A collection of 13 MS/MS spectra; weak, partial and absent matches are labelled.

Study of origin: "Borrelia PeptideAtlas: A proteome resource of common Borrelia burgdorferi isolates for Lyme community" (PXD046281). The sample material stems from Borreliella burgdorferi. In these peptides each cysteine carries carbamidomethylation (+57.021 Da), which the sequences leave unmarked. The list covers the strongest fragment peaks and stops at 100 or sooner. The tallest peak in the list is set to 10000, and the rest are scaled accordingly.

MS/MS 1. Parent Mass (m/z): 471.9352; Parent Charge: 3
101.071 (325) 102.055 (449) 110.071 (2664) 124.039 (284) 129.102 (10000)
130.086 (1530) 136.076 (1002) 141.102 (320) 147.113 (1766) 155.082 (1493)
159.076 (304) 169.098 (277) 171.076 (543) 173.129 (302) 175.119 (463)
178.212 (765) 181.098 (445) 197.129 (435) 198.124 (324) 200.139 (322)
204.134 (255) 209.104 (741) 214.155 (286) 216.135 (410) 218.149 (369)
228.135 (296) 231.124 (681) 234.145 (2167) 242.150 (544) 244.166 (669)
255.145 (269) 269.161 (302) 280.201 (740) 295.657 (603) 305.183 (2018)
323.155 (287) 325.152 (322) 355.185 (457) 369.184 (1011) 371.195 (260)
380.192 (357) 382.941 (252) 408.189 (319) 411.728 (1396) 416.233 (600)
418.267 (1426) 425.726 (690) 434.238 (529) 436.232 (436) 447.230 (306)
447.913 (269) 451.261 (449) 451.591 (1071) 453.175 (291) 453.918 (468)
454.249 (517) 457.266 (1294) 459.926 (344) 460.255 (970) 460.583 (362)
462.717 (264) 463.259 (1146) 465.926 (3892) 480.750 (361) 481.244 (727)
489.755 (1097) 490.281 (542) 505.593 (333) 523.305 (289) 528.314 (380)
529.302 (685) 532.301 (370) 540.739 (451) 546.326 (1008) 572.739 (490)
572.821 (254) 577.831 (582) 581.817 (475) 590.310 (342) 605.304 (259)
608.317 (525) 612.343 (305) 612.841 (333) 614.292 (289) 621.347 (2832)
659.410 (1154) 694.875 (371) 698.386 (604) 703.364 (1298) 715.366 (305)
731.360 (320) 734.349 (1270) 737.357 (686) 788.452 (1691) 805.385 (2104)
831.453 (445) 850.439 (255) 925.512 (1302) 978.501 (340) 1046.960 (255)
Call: unidentified

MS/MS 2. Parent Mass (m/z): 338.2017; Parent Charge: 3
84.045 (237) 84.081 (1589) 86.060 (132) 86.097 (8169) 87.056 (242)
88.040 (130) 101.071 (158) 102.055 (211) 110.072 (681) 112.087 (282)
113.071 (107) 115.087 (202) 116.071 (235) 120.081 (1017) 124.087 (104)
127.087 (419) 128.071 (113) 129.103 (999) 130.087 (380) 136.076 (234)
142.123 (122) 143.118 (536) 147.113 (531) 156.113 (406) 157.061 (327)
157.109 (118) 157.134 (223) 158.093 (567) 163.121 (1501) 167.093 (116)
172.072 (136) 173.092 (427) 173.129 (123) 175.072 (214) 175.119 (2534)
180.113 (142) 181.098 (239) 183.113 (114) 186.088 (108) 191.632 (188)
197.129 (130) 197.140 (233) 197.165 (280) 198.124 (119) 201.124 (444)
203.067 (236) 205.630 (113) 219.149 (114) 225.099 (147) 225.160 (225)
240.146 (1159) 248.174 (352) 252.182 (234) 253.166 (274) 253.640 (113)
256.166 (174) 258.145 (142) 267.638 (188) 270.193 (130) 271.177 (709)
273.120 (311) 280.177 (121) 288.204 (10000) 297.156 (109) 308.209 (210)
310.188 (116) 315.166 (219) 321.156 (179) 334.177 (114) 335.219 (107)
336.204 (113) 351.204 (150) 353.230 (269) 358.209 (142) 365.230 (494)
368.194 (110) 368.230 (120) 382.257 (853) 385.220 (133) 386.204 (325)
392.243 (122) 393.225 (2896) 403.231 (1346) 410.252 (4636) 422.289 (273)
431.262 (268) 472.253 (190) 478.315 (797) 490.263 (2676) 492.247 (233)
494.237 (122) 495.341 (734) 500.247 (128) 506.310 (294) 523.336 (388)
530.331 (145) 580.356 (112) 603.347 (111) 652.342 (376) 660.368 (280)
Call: [+42.0106]-E[-18.0106]KLKN[+0.9840]SLR
P(correct): 60%
Alternatives: [+42.0106]-E[-18.0106]KLKSN[+0.9840]LR, probability 15%; [+42.0106]-E[-18.0106]KLKNSLR selected as M+1, probability 10%; another sequence or form, probability 15%
Annotation under the best match: {"immonium K-NH3": 84.08, "immonium L/I": 86.10, "immonium R-NH3": 112.09, "y1-H2O": 157.11, "y1-NH3": 158.09, "internal SL-CO": 173.13, "internal N[+0.9840]S-CO": 175.07, "y1": 175.12, "internal SL-H2O": 183.11, "internal SL": 201.12, "internal N[+0.9840]S": 203.07, "y2-H2O": 270.19, "y2-NH3": 271.18, "y2": 288.20, "y3-NH3": 358.21, "y4-H2O": 472.25, "y4": 490.26}

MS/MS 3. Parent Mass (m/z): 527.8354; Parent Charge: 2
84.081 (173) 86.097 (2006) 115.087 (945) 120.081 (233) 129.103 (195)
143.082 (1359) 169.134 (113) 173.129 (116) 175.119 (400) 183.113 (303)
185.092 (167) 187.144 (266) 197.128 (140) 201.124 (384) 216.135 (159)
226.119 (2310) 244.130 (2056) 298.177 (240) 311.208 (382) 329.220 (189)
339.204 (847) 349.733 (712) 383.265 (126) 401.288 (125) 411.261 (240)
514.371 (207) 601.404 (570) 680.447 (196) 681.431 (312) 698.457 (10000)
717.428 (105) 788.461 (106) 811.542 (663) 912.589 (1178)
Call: [+42.0106]-VTIPSIILR selected as M+1
P(correct): 90%
Alternatives: nothing close
Annotation: {"immonium L/I": 86.10, "internal SI-CO": 173.13, "y1": 175.12, "internal SI-H2O": 183.11, "internal PS": 185.09, "internal SI": 201.12, "internal IPS": 298.18, "y6^2": 349.73, "y3": 401.29, "internal IPSI": 411.26, "y4": 514.37, "y5": 601.40, "y6-H2O": 680.45, "y6-NH3": 681.43, "y6": 698.46, "y7": 811.54, "y8": 912.59}

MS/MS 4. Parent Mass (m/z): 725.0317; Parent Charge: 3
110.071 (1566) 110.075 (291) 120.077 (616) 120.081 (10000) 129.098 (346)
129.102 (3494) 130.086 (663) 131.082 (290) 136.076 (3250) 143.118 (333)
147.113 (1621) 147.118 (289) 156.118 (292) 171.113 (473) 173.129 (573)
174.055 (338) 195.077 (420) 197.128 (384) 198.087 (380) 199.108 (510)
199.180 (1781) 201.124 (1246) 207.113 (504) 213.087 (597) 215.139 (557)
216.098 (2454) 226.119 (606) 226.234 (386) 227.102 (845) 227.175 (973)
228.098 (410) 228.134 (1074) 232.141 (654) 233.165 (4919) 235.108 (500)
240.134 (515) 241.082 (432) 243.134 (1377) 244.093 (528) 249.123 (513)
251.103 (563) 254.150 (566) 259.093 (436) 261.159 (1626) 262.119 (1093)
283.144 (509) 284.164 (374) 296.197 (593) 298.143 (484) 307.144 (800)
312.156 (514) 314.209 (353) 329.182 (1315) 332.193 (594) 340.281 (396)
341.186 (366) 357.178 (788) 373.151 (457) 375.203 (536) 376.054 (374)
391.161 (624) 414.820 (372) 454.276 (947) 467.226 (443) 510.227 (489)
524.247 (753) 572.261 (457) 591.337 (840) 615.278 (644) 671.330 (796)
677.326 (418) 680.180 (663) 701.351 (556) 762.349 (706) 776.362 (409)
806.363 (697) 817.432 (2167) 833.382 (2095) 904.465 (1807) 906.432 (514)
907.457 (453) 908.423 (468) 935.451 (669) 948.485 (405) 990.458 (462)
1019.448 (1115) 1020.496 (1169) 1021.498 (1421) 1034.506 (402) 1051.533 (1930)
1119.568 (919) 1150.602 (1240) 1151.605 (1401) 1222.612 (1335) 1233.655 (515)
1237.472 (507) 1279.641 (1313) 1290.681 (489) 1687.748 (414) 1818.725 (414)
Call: FLEEFNLEVFSPEHHAVK selected as M+1
P(correct): 90%
Alternatives: nothing close
Annotation: {"immonium H": 110.07, "immonium F": 120.08, "y1-H2O": 129.10, "y1-NH3": 130.09, "y1": 147.11, "a2": 233.17, "b2": 261.16, "internal NLE": 357.18, "internal EFN-H2O": 373.15, "internal FNL": 375.20, "internal EFN": 391.16, "y4": 454.28, "internal PEHHA": 572.26, "y5": 591.34, "internal PEHHAV": 671.33, "b6-H2O": 762.35, "y7": 817.43, "y8": 904.47, "y9-NH3": 1034.51, "y9": 1051.53, "y10": 1150.60, "y10+i": 1151.61, "y11": 1279.64}

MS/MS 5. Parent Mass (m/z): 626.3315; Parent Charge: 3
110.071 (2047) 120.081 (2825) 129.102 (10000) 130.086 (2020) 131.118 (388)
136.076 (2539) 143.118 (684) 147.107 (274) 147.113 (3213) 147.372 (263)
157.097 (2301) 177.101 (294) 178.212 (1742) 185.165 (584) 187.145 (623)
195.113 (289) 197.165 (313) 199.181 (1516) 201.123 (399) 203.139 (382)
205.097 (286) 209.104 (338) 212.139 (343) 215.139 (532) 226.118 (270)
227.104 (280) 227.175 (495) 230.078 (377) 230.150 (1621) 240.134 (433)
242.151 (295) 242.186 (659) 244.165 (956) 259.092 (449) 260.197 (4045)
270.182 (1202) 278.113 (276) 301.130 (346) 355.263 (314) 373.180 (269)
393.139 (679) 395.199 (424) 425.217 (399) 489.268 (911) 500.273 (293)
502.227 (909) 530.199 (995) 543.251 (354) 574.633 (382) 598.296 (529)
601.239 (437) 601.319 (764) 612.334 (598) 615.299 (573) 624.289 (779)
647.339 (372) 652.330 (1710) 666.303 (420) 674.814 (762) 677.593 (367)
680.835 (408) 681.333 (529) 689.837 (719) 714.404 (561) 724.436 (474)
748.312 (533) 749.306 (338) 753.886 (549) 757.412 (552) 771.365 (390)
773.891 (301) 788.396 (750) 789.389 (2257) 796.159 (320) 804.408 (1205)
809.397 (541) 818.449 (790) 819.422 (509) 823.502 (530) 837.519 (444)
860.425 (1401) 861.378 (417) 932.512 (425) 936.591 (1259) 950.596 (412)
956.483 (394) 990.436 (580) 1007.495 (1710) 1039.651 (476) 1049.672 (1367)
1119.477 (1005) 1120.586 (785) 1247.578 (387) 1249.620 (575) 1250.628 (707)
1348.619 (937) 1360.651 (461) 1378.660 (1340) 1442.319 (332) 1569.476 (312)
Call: [+42.0106]-LITKEEIFAHYNDLK selected as M+1
P(correct): 99%
Alternatives: nothing close
Annotation: {"immonium H": 110.07, "immonium F": 120.08, "y1-H2O": 129.10, "y1-NH3": 130.09, "immonium Y": 136.08, "y1": 147.11, "y2-H2O": 242.19, "y2": 260.20, "internal YND": 393.14, "y6^2": 395.20, "y4": 489.27, "b8-NH3^2": 500.27, "internal HYND": 530.20, "y5": 652.33, "y11-H2O^2": 680.84, "y11-H2O^2+i": 681.33, "y11^2": 689.84, "y12^2": 753.89, "y6": 789.39, "y13^2": 804.41, "y7": 860.43, "y8": 1007.50, "y9": 1120.59, "y10": 1249.62, "y10+i": 1250.63, "y11-H2O": 1360.65, "y11": 1378.66}

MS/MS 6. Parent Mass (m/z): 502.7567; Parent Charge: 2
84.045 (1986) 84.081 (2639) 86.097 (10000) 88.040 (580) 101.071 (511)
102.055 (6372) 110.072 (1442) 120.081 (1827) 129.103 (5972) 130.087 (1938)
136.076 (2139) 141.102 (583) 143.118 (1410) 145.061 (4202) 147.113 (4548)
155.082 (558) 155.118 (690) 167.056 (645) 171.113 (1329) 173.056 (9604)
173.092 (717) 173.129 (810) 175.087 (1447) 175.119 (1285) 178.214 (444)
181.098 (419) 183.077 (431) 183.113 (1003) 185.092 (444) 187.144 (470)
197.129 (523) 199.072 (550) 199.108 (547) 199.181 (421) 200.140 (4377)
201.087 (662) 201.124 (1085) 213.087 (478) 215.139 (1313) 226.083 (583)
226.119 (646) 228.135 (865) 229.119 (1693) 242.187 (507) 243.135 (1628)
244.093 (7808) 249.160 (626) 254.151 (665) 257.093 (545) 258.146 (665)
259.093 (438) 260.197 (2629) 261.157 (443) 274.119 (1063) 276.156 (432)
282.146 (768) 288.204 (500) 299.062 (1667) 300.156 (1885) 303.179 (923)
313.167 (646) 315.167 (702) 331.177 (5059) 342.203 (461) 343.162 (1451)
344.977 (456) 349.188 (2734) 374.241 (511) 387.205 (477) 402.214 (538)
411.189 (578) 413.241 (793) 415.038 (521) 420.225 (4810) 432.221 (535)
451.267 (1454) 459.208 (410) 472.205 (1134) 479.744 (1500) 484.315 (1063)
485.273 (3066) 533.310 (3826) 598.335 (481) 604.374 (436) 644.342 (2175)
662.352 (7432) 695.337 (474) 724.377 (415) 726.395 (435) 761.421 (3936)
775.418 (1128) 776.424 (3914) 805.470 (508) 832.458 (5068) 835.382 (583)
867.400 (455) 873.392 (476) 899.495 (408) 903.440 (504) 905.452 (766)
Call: [+42.0106]-EAVEIAW[+15.9949]K selected as M+1
P(correct): 90%
Alternatives: nothing close
Annotation: {"immonium E-H2O": 84.05, "immonium K-NH3": 84.08, "immonium L/I": 86.10, "immonium E": 102.06, "y1-H2O": 129.10, "y1-NH3": 130.09, "y1": 147.11, "internal AVE-H2O": 282.15, "internal AVE": 300.16, "y2-H2O": 331.18, "internal VEI": 342.20, "y2": 349.19, "internal IAW[+15.9949]": 387.21, "y3-H2O": 402.21, "internal AVEI": 413.24, "y3": 420.23, "y4": 533.31, "y5-H2O": 644.34, "y5": 662.35, "y6": 761.42, "y7": 832.46}

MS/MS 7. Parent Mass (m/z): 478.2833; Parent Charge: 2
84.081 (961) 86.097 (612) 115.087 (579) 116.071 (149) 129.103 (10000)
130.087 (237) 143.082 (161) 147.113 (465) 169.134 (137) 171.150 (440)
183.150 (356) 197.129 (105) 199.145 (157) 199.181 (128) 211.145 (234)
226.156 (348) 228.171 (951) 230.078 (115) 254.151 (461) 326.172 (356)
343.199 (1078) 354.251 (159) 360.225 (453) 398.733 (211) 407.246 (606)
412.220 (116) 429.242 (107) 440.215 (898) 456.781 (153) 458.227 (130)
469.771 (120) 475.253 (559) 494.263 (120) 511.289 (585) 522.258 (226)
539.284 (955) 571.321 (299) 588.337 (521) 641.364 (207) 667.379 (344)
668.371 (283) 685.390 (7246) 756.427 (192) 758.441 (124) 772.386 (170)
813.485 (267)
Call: [+42.0106]-VKPLDNVK selected as M+1
P(correct): 90%
Alternatives: nothing close
Annotation: {"immonium K-NH3": 84.08, "immonium L/I": 86.10, "y1-H2O": 129.10, "y1-NH3": 130.09, "y1": 147.11, "internal PL-CO": 183.15, "internal PL": 211.15, "internal KP": 226.16, "y2-H2O": 228.17, "internal DN": 230.08, "internal PLD": 326.17, "y6^2": 343.20, "y3": 360.23, "y7-NH3^2": 398.73, "y7^2": 407.25, "internal PLDN": 440.22, "y4-NH3": 458.23, "y4": 475.25, "internal PLDNV": 539.28, "y5": 588.34, "y6-H2O": 667.38, "y6": 685.39, "y7": 813.49}

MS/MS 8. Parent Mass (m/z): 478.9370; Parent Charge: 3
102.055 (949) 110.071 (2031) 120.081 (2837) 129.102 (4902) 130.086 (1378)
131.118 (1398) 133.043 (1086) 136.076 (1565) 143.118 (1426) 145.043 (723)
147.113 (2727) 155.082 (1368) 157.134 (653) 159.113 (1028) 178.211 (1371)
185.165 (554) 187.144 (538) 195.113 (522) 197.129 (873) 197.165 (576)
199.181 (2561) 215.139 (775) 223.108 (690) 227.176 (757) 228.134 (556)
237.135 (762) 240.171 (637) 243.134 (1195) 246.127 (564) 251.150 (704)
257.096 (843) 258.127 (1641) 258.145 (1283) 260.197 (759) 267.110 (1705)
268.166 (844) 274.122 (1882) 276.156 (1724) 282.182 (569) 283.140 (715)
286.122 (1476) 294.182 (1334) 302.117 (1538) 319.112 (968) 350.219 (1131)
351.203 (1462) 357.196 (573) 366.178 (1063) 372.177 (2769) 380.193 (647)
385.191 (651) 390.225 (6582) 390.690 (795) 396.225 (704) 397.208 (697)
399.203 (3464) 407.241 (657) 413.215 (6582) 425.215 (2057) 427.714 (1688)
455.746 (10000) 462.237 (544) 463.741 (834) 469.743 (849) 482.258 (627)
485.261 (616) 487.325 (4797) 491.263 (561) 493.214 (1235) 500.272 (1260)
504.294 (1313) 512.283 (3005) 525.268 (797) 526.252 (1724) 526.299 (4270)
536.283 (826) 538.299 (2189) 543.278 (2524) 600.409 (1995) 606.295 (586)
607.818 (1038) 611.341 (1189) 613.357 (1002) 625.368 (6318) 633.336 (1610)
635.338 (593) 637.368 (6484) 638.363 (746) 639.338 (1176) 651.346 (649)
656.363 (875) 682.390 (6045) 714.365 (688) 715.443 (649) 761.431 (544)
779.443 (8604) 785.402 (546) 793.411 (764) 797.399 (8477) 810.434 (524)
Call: no reliable match

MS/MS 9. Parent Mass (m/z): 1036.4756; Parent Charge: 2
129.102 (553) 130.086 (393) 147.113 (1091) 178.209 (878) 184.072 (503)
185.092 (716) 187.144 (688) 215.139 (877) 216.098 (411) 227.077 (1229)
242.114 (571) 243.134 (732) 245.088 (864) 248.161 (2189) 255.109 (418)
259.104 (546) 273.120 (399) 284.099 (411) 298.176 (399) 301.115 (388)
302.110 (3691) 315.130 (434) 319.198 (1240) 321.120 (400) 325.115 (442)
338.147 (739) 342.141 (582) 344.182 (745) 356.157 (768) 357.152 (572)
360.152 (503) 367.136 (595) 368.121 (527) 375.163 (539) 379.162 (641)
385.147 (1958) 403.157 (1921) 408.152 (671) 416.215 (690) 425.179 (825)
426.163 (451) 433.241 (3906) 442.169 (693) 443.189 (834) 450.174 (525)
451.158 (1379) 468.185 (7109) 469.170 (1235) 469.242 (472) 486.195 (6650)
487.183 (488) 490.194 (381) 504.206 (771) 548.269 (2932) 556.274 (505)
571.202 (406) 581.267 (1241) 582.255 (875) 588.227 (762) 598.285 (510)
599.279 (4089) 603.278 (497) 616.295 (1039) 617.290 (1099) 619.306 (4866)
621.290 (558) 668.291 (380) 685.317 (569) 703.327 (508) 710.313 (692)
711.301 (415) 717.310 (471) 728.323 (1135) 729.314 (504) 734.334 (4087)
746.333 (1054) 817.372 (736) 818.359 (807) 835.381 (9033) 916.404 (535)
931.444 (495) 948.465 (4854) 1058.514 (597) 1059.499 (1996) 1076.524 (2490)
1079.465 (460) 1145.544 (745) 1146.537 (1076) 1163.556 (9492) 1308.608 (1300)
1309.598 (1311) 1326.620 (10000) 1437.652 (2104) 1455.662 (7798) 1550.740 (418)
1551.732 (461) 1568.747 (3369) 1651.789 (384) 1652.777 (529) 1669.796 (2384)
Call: [+42.0106]-SN[+0.9840]GTTLEYSQITDADNATK
P(correct): 90%
Alternatives: nothing close
Annotation: {"y1-H2O": 129.10, "y1-NH3": 130.09, "y1": 147.11, "internal TL-CO": 187.14, "internal TL": 215.14, "internal SQ": 216.10, "internal LE": 243.13, "y2": 248.16, "internal ADN": 301.12, "y3": 319.20, "internal TLE": 344.18, "internal YSQ": 379.16, "y4-NH3": 416.22, "y4": 433.24, "y5": 548.27, "y6": 619.31, "y7-NH3": 717.31, "y7": 734.33, "y8-H2O": 817.37, "y8-NH3": 818.36, "y8": 835.38, "y9-NH3": 931.44, "y9": 948.47, "y10-H2O": 1058.51, "y10-NH3": 1059.50, "y10": 1076.52, "y11-H2O": 1145.54, "y11-NH3": 1146.54, "y11": 1163.56, "y12-H2O": 1308.61, "y12-NH3": 1309.60, "y12": 1326.62, "y13-H2O": 1437.65, "y13": 1455.66, "y14-H2O": 1550.74, "y14-NH3": 1551.73, "y14": 1568.75, "y15-H2O": 1651.79, "y15-NH3": 1652.78, "y15": 1669.80}

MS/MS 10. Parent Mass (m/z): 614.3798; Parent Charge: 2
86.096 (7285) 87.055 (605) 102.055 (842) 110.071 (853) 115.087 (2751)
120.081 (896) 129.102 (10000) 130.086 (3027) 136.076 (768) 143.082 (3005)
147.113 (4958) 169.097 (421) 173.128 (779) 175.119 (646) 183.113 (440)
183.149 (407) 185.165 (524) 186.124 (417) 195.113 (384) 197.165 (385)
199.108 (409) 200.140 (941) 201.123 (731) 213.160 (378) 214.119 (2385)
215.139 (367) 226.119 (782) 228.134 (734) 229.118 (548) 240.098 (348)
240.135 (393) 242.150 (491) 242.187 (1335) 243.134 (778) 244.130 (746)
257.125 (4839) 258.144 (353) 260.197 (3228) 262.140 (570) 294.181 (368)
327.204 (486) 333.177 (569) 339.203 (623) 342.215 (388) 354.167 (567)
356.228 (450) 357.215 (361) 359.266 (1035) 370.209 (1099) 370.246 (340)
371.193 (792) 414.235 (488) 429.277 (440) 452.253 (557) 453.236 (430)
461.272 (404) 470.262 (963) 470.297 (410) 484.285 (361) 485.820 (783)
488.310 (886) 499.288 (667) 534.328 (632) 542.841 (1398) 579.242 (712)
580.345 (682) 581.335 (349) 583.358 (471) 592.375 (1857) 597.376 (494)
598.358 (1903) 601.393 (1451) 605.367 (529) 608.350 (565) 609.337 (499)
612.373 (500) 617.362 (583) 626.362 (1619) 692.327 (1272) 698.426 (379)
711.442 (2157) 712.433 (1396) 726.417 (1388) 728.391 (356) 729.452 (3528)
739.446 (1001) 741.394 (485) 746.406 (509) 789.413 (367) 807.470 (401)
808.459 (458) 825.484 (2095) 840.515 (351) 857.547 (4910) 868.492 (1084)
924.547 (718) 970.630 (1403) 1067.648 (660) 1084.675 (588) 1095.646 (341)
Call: [+42.0106]-VN[+0.9840]LKQIEVIK selected as M+1
P(correct): 85%
Alternatives: another sequence or form, probability 15%
Annotation: {"immonium L/I": 86.10, "immonium E": 102.06, "y1-H2O": 129.10, "y1-NH3": 130.09, "y1": 147.11, "internal VI-CO": 185.17, "internal VI": 213.16, "internal IE-CO": 215.14, "a2": 229.12, "internal QI": 242.15, "y2-H2O": 242.19, "internal IE": 243.13, "y2": 260.20, "y6-H2O^2": 356.23, "internal N[+0.9840]LK": 357.22, "y3": 359.27, "internal LKQ": 370.25, "internal QIE": 371.19, "y7^2": 429.28, "internal QIEV": 470.26, "y4-H2O": 470.30, "y8^2": 485.82, "y4": 488.31, "internal KQIE": 499.29, "y9-H2O^2": 534.33, "y5": 601.39, "p-NH3^2": 605.37, "y6-H2O": 711.44, "y6-NH3": 712.43, "y6": 729.45, "b6": 739.45, "y7-NH3": 840.52, "y7": 857.55, "y8": 970.63, "y9-H2O": 1067.65}

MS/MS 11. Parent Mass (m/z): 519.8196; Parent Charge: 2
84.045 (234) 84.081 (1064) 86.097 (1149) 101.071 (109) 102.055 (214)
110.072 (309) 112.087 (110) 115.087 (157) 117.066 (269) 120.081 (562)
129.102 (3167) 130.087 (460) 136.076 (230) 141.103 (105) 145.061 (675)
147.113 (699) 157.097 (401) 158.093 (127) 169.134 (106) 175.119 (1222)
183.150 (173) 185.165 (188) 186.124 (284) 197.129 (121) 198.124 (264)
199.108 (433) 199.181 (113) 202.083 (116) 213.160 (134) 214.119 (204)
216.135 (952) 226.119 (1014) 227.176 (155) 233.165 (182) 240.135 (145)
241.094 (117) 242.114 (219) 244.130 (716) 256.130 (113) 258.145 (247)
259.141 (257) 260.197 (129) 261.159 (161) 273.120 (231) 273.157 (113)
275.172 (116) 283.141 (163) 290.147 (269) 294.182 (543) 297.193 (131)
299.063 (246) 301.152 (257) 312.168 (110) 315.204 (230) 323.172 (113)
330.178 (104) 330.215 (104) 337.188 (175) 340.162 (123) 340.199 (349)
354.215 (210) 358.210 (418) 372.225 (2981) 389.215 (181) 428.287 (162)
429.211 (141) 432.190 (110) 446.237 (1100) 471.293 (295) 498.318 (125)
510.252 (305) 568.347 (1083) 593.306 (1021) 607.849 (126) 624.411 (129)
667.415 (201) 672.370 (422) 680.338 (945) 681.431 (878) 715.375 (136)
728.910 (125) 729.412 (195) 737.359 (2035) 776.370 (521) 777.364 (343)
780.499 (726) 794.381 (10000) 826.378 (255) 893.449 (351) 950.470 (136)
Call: [+42.0106]-SKVLPVPQK selected as M+1
P(correct): 90%
Alternatives: nothing close
Annotation: {"immonium Q-NH3": 84.05, "immonium K-NH3": 84.08, "immonium L/I": 86.10, "immonium Q": 101.07, "a1": 102.06, "y1-H2O": 129.10, "y1-NH3": 130.09, "y1": 147.11, "b2-H2O": 240.14, "b2": 258.15, "y2": 275.17, "y3-H2O": 354.22, "y3": 372.23, "y4": 471.29, "y5": 568.35, "y6": 681.43, "y7": 780.50}

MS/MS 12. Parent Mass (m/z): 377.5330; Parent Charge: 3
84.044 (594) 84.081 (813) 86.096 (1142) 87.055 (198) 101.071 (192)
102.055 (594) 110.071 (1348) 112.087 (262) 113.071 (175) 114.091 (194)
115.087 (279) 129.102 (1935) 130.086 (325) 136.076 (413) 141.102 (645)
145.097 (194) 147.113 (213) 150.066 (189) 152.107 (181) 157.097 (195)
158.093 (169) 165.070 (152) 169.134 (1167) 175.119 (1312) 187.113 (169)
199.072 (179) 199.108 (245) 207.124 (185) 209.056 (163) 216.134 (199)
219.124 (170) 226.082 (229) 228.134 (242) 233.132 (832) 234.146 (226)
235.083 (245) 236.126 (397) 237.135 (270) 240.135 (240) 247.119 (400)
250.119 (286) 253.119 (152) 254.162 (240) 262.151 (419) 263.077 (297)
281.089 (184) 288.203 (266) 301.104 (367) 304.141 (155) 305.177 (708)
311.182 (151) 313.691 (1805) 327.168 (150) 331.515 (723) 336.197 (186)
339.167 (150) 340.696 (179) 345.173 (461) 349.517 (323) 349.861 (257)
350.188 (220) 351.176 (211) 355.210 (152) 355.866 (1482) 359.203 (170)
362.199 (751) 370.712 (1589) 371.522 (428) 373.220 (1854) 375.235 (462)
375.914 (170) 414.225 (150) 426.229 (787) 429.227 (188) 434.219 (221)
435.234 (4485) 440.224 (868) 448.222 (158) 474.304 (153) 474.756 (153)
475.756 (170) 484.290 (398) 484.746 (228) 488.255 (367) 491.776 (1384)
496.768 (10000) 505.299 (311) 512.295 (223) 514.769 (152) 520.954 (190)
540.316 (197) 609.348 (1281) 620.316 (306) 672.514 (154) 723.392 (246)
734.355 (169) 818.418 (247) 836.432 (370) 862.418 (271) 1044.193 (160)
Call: M[+15.9949]IENPRPTR selected as M+1
P(correct): 99%
Alternatives: nothing close
Annotation: {"immonium E-H2O": 84.04, "immonium L/I": 86.10, "immonium N": 87.06, "immonium E": 102.06, "immonium R-NH3": 112.09, "y1-NH3": 158.09, "y1": 175.12, "y3^2": 187.11, "a2": 233.13, "y5-NH3^2": 305.18, "y5^2": 313.69, "y3-H2O": 355.21, "p-CH4SO^3": 355.87, "y6-NH3^2": 362.20, "y6^2": 370.71, "p-NH3^3": 371.52, "y3": 373.22, "y7-H2O^2": 426.23, "y7^2": 435.23, "y8^2": 491.78, "y4-NH3": 512.30, "y5-NH3": 609.35, "y6-NH3": 723.39}

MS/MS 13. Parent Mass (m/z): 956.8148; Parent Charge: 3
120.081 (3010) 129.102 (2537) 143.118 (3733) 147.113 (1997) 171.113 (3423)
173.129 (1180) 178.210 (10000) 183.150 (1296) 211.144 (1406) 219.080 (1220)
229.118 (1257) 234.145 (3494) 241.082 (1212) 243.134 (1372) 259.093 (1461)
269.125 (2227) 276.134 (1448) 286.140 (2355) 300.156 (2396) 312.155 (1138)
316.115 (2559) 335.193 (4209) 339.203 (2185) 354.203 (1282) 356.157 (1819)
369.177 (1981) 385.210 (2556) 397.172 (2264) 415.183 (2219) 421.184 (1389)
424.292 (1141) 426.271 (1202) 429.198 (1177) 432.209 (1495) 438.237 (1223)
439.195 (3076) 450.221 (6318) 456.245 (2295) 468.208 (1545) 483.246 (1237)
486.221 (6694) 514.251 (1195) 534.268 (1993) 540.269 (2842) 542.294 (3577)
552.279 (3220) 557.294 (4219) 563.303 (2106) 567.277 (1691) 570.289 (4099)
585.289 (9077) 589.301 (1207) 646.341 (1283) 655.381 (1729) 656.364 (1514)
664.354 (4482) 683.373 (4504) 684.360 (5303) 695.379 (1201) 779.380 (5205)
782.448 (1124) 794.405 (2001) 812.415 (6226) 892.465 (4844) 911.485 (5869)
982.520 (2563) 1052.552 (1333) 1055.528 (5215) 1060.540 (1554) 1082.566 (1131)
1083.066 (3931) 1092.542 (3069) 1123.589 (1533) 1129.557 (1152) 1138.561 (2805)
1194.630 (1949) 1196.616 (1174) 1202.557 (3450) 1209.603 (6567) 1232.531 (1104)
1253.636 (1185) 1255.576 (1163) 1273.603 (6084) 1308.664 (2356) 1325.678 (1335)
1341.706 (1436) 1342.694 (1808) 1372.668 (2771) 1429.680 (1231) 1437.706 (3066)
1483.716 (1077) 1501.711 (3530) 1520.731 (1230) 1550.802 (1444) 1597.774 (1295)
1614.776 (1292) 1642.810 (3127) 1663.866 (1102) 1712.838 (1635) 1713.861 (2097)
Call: AVEEGVVPGGGSTLIEVAM[+15.9949]YLDTIDTSK selected as M+1
P(correct): 99%
Alternatives: nothing close
Annotation: {"y1-H2O": 129.10, "a2": 143.12, "y1": 147.11, "b2": 171.11, "y2": 234.15, "internal PGGG": 269.13, "internal EGV": 286.14, "b3": 300.16, "internal EEG": 316.12, "y3": 335.19, "internal PGGGS": 356.16, "internal EGVV": 385.21, "internal VEEG": 415.18, "b4": 429.20, "y4-H2O": 432.21, "y4": 450.22, "b5-H2O": 468.21, "b5": 486.22, "a6": 557.29, "y5": 563.30, "b6-H2O": 567.28, "b6": 585.29, "y6-H2O": 646.34, "a7": 656.36, "y6": 664.35, "b7": 684.36, "y7": 779.38, "y8": 892.47, "y9": 1055.53, "y21-CH4SO^2": 1060.54, "y21^2": 1092.54, "y10-CH4SO": 1138.56, "y10": 1202.56, "y11-CH4SO": 1209.60, "b14": 1253.64, "y11": 1273.60, "y12-CH4SO": 1308.66, "y12": 1372.67, "y13-CH4SO": 1437.71, "y13": 1501.71, "y14-CH4SO": 1550.80, "y14-NH3": 1597.77, "y15-CH4SO": 1663.87}